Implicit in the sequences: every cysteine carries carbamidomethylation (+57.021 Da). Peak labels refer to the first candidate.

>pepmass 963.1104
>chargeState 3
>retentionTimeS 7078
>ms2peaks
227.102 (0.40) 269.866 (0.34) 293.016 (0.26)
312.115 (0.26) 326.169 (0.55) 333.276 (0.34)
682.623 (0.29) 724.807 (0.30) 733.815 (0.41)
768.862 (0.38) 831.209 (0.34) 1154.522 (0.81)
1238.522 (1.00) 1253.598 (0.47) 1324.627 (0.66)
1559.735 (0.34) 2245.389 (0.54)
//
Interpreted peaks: {"y(10)": 1154.522, "y(11) +V": 1253.598, "y(12) +A": 1324.627, "b(12)": 1238.522, "internal-PEV": 326.169}
Possible sequences:
* HALDAEGVDTDNPEVAVTENFLCTGGR | about even, 60%
* another sequence or form | about even, 40%
Measured neutral mass: 2886.309 Da

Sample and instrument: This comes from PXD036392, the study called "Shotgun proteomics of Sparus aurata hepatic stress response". The sample is from Sparus aurata. Proteins were proteolysed with trypsin. For these measurements the instrument was Q Exactive.